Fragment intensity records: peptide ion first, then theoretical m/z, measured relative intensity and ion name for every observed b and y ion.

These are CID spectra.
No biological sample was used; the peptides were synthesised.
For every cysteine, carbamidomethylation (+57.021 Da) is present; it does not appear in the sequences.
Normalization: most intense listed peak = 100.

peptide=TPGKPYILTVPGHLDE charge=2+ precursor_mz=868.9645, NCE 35
384.224:7(b4+) 513.230:5(y4+) 570.252:3(y5+) 644.340:2(b6+) 667.305:100(y6+) 677.356:2(y12++) 681.382:6(b13++) 737.924:15(b14++)
741.404:5(y13++) 757.424:10(b7+) 766.373:11(y7+) 769.914:28(y14++) 795.438:26(b15++) 818.441:2(y15++) 971.556:7(b9+) 980.505:10(y9+)
1070.625:73(b10+) 1093.589:3(y10+) 1167.677:1(b11+) 1224.699:3(b12+) 1353.705:31(y12+) 1361.758:1(b13+) 1538.821:1(y14+)

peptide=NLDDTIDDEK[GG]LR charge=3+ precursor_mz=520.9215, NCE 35
175.119:2(y1+) 228.134:12(b2+) 288.203:5(y2+) 330.195:2(y4++) 343.161:1(b3+) 387.709:6(y5++) 445.222:11(y6++) 458.188:1(b4+)
501.764:7(y7++) 530.341:3(y3+) 552.288:6(y8++) 559.236:2(b5+) 609.802:9(y9++) 637.281:1(b10++) 659.383:17(y4+) 667.315:100(y10++)
672.320:2(b6+) 723.857:6(y11++) 774.410:2(y5+) 787.347:1(b7+) 889.437:4(y6+)

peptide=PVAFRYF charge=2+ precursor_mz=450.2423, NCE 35
166.086:3(y1+) 197.128:23(b2+) 268.166:6(b3+) 329.150:2(y2+) 367.703:6(b6++) 401.716:1(y6++) 415.234:1(b4+) 485.251:3(y3+)
571.335:2(b5+) 632.319:13(y4+) 703.356:100(y5+) 734.398:3(b6+) 802.425:9(y6+)

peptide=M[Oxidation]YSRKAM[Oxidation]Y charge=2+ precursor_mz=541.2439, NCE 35
182.081:31(y1+) 311.106:18(b2+) 329.117:36(y2+) 377.189:3(b6++) 386.195:38(y6++) 398.138:8(b3+) 400.154:15(y3+) 450.707:100(b7++)
467.726:21(y7++) 528.249:18(y4+) 554.239:5(b4+) 682.334:46(b5+) 684.350:13(y5+) 753.371:72(b6+) 771.382:23(y6+) 900.407:15(b7+)

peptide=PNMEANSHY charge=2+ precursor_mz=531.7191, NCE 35
182.081:9(y1+) 212.103:39(b2+) 319.140:8(y2+) 343.143:16(b3+) 406.172:14(y3+) 426.171:6(y7++) 441.182:100(b8++) 472.186:16(b4+)
483.193:4(y8++) 520.215:21(y4+) 543.223:3(b5+) 591.252:46(y5+) 657.266:4(b6+) 720.295:36(y6+) 744.298:3(b7+) 851.335:59(y7+)
881.357:12(b8+) 965.378:19(y8+)

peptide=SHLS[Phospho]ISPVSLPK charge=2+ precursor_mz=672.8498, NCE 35
225.098:27(b2+) 244.166:17(y2+) 320.705:2(y6++) 338.182:35(b3+) 353.152:2(b6++) 357.250:13(y3+) 364.221:2(y7++) 401.678:4(b7++)
420.763:2(y8++) 444.282:12(y4+) 451.213:20(b8++) 494.729:5(b9++) 504.262:2(y9++) 505.181:2(b4+) 543.350:8(y5+) 551.271:13(b10++)
560.804:9(y10++) 599.797:28(b11++) 618.265:85(b5+) 629.334:12(y11++) 640.403:43(y6+) 705.297:3(b6+) 727.435:12(y7+) 802.349:2(b7+)
840.519:2(y8+) 901.418:9(b8+) 988.450:3(b9+) 1007.517:28(y9+) 1101.534:100(b10+) 1120.601:22(y10+) 1198.587:12(b11+)

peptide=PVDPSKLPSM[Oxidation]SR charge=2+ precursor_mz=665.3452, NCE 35
312.155:44(b3+) 409.186:5(y3+) 417.740:5(b8++) 461.245:8(y8++) 496.218:5(y4+) 509.771:100(y9++) 567.285:46(y10++) 593.271:87(y5+)
616.819:10(y11++) 624.335:26(b6+) 706.355:44(y6+) 737.419:23(b7+) 834.450:8(y7+) 921.482:5(y8+) 1018.535:77(y9+) 1133.562:8(y10+)

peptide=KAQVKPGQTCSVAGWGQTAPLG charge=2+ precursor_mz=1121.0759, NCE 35
328.198:1(b3+) 427.266:6(b4+) 458.261:3(y5+) 555.361:15(b5+) 586.320:3(y6+) 593.306:3(b11++) 643.341:4(y7+) 652.414:3(b6+)
678.359:2(b13++) 706.869:2(b14++) 709.436:3(b7+) 799.909:8(b15++) 828.420:5(b16++) 829.420:4(y8+) 837.494:7(b8+) 886.442:7(y9+)
892.449:7(b17++) 907.946:2(y18++) 938.542:7(b9+) 942.973:14(b18++) 957.479:9(y10+) 978.491:100(b19++) 1021.510:3(y20++) 1027.018:31(b20++)
1056.547:42(y11+) 1057.028:23(y21++) 1083.560:46(b21++) 1098.572:17(b10+) 1185.604:2(b11+) 1284.673:16(b12+) 1355.710:14(b13+) 1412.731:6(b14+)
1532.716:1(y15+) 1598.811:21(b15+) 1655.832:5(b16+) 1686.790:20(y17+) 1783.891:4(b17+) 1814.885:4(y18+) 1884.938:4(b18+) 1955.976:7(b19+)

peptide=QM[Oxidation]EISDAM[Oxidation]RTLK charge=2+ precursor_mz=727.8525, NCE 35
525.784:4(y9++) 654.800:29(b11++) 664.381:29(y5+) 720.287:100(b6+) 735.418:14(y6+) 937.477:7(y8+) 938.359:4(b8+)

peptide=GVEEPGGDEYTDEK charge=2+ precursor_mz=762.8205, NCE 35
276.155:3(y2+) 286.140:4(b3+) 391.182:3(y3+) 415.182:15(b4+) 492.230:3(y4+) 507.207:1(y9++) 512.235:1(b5+) 555.733:21(y10++)
569.257:3(b6+) 620.254:9(y11++) 626.278:3(b7+) 655.293:12(y5+) 684.776:11(y12++) 734.310:3(y13++) 741.305:6(b8+) 784.336:3(y6+)
870.348:3(b9+) 899.363:3(y7+) 956.384:4(y8+) 1013.406:4(y9+) 1033.411:3(b10+) 1110.459:100(y10+) 1134.459:1(b11+) 1239.501:6(y11+)
1249.485:4(b12+) 1368.544:1(y12+) 1378.528:4(b13+)

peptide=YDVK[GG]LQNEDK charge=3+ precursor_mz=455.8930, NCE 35
147.113:3(y1+) 253.116:2(y4++) 262.140:12(y2+) 279.098:28(b2+) 310.656:10(b4++) 317.146:13(y5++) 367.198:16(b5++) 373.688:22(y6++)
378.166:16(b3+) 391.182:8(y3+) 431.227:36(b6++) 488.248:9(b7++) 494.757:23(y7++) 505.225:52(y4+) 544.291:100(y8++) 552.770:6(b8++)
601.804:28(y9++) 610.283:12(b9++) 620.304:20(b4+) 633.284:32(y5+) 733.388:8(b5+) 746.368:10(y6+) 861.446:2(b6+)

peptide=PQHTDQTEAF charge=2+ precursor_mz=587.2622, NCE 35
166.086:1(y1+) 226.119:1(b2+) 237.123:11(y2+) 354.159:2(b6++) 363.178:3(b3+) 366.166:1(y3+) 404.683:4(b7++) 464.225:5(b4+)
467.214:6(y4+) 469.204:28(b8++) 474.707:2(y8++) 504.723:100(b9++) 538.736:13(y9++) 579.252:23(b5+) 707.311:13(b6+) 710.299:2(y6+)
808.358:8(b7+) 811.347:3(y7+) 937.401:22(b8+) 1008.438:7(b9+)

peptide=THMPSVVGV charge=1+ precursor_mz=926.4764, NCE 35
370.154:16(b3+) 554.239:2(b5+) 557.329:77(y6+) 653.308:42(b6+) 688.370:48(y7+) 752.376:100(b7+) 809.397:23(b8+) 825.429:2(y8+)

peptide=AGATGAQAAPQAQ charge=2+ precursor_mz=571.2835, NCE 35
218.114:3(y2+) 429.209:5(b6+) 443.225:100(y4+) 514.262:22(y5+) 557.268:9(b7+) 585.299:6(y6+) 628.305:19(b8+) 699.342:78(b9+)
713.358:8(y7+) 784.395:2(y8+) 841.416:3(y9+) 924.453:10(b11+) 942.464:2(y10+) 995.490:16(b12+)